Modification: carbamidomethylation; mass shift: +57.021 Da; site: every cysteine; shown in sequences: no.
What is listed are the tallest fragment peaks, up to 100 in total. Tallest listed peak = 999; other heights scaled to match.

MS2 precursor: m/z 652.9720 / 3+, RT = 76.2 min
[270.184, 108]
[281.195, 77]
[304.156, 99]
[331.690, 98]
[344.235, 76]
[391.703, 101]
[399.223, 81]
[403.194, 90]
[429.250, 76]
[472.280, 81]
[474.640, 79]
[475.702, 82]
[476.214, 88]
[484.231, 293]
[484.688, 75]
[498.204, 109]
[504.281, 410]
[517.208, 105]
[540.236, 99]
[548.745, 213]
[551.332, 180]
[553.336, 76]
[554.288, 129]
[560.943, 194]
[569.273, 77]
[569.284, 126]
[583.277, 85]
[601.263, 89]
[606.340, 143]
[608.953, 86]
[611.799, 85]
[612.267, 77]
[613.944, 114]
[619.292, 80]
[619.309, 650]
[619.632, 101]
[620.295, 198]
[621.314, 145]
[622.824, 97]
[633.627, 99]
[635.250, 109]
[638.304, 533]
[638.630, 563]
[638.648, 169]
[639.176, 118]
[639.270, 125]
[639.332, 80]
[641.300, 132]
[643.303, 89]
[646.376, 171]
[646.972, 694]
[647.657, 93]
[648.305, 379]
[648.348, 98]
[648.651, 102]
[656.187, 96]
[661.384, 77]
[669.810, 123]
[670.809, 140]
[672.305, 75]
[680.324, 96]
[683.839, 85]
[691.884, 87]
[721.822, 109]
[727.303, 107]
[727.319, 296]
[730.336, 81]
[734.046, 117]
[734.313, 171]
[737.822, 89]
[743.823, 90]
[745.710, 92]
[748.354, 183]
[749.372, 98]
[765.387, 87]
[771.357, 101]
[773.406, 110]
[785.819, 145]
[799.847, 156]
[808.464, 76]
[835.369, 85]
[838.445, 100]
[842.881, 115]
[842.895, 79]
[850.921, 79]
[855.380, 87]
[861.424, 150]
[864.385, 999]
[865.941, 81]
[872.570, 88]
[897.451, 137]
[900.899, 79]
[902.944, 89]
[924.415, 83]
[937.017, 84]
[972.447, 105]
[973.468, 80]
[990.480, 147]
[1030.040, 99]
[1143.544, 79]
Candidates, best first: {"TKLEQTLDELEDSLER plus a calcium ion in place of two protons (+37.947 Da), site not determined": "probable, 90%"}
Marked peaks:
- y14^2, 864.385
- prec-H2O^3, 646.972
- y5, 619.309
- y4, 504.281
- b12^2, 727.319
- b8^2, 484.231
- b9^2, 548.745
- y6, 748.354
- y12-H2O^2, 734.313
- y7, 861.424
- y8, 990.480
- b11^2, 669.810
- y8-H2O, 972.447
- y15^3+i, 619.632
- y2, 304.156
- b9-NH3^2, 540.236
- y14-H2O^2, 855.380
- b8-NH3^2, 475.702
- b7-NH3^2, 399.223
- b4, 472.280
- y6-H2O, 730.336
- y15^3, 619.292

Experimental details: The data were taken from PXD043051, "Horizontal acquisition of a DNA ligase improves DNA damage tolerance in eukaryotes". The analysed material came from Adineta vaga. Sample conditions: material: whole animal soluble protein extract. Proteins were cut into peptides with trypsin. Instrument for these spectra: timsTOF Pro.